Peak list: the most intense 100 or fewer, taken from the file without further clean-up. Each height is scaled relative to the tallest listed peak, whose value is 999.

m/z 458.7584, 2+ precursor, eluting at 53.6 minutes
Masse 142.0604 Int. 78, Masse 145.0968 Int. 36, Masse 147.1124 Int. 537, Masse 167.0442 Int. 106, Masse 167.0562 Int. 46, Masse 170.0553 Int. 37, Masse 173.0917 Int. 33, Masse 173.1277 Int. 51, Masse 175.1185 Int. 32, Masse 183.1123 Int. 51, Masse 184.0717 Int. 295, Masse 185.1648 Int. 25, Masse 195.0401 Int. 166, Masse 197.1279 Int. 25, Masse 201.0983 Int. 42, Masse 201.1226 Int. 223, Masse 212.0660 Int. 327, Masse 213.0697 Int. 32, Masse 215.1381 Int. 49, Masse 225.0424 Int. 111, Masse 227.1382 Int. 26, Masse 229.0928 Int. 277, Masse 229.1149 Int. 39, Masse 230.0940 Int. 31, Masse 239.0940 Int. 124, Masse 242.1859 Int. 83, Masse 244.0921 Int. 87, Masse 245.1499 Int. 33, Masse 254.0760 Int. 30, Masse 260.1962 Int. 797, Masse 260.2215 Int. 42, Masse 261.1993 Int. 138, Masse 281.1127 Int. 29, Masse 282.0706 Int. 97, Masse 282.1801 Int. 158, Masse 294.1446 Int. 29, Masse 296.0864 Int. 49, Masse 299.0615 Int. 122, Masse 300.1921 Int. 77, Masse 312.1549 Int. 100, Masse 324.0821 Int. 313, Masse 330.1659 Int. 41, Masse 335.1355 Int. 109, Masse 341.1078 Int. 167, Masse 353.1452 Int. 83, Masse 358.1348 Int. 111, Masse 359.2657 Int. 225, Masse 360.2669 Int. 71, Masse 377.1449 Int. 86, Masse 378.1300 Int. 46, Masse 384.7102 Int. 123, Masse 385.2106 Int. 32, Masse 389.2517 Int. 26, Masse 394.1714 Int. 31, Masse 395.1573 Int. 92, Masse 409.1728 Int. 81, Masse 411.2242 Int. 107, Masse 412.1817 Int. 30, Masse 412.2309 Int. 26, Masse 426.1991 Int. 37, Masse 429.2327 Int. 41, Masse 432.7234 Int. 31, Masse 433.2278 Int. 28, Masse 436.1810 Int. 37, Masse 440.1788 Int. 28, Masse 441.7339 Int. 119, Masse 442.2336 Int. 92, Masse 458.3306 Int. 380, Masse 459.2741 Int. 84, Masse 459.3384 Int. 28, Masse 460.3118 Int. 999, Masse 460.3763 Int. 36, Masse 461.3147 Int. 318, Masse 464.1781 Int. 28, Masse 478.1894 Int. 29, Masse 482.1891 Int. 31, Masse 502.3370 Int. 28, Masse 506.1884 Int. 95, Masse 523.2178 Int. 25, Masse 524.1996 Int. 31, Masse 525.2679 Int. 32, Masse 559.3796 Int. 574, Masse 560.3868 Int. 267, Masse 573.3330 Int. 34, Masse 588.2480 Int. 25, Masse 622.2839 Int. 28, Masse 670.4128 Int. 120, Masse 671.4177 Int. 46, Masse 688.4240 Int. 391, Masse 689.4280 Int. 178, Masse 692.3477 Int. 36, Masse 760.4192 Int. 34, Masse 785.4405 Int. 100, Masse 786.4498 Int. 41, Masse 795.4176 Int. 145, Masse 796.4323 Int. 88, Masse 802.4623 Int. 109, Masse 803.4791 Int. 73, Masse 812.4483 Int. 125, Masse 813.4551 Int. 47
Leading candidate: NNEVTVLK
Est. probability: 99%
Lower-ranked matches: none in contention
PTMs: none
Elemental formula: C39H69N11O14
Calculated monoisotopic mass: 915.5025 Da
Error: -0.3 ppm
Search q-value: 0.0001
Source protein: Alpha/beta hydrolase (B9G79_17315, A0A1Z3NDP6)
Precursor neutral mass: 915.502 Da
Labelled peaks:
ion	m/z
y1	147.1124
internal VT-CO	173.1277
internal VT-H2O	183.1123
a2	201.0983
internal VT	201.1226
b2-NH3	212.0660
b2-NH3 isotope	213.0697
b2	229.0928
b2 isotope	230.0940
y2-H2O	242.1859
internal NE	244.0921
y2	260.1962
y2 isotope	261.1993
internal VTV-H2O	282.1801
internal VTV	300.1921
internal EVT-H2O	312.1549
internal EVT	330.1659
b3-NH3	341.1078
b3	358.1348
y3	359.2657
y3 isotope	360.2669
internal EVTV	429.2327
b4-NH3	440.1788
y5	559.3796
y5 isotope	560.3868
y6-H2O	670.4128
y6-H2O isotope	671.4177
y6	688.4240
y6 isotope	689.4280
y7-NH3	785.4405
y7-NH3 isotope	786.4498
y7	802.4623

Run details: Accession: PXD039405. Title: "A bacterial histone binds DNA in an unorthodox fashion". The digestion used trypsin. Fragment ions were generated by HCD.